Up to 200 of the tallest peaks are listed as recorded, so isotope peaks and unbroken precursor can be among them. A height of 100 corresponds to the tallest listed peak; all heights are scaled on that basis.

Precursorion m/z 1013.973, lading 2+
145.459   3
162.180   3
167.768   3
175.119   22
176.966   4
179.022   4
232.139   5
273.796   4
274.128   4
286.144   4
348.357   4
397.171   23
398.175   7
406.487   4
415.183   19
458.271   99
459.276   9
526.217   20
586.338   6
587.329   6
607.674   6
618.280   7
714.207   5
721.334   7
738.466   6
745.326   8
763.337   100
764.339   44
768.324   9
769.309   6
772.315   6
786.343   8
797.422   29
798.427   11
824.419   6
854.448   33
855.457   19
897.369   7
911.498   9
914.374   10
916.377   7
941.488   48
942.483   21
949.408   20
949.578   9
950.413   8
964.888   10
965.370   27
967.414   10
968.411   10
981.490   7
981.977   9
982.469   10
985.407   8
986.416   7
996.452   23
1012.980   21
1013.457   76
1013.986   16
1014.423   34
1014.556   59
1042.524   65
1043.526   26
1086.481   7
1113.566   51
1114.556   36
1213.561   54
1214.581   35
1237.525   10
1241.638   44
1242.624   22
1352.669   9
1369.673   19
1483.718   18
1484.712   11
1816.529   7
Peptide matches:
- [+42.0106]-EDKENQQATSGPNQPSVR [90%]
- EDK[+42.0106]ENQQATSGPNQPSVR [10%]
Modifications: acetylation on the N-terminus; Calculated mass: 2025.9352 Da; Share of listed intensity explained: 46%; Source protein: Y-box-binding protein 3 (YBX3, P16989); Neutral mass: 2025.931 Da; Order taken from the database: E1-K3, P12-N13, P15-V17
What each peak is, taking the likeliest candidate: y4 (458.271) | y10 (1042.524) | y11 (1113.566) | y9 (941.488) | y12 (1241.638) | y8 (854.448) | y7 (797.422) | y10 13C (1043.526) | b3-H2O (397.171) | y1 (175.119) | b4-H2O (526.217) | b3 (415.183) | y8 13C (855.457) | y13 (1369.673) | y14 (1483.718) | y14 13C (1484.712) | y7 13C (798.427) | b8-H2O (967.414) | b7 (914.374) | b8-H2O 13C (968.411) | y4 13C (459.276) | y13-NH3 (1352.669) | b6-H2O (768.324) | b8 (985.407) | b7-NH3 (897.369) | b8 13C (986.416) | b3-H2O 13C (398.175) | b9 (1086.481) | b6-NH3 (769.309) | y5 (586.338)

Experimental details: Organism(s): Homo sapiens. Conditions of this sample: run type: fraction series; strain: Jurkat; material: cell lysate; extract: ubiquitinated peptides (COFRADIC enrichment); method: Q Exactive. Precursors were fragmented using HCD.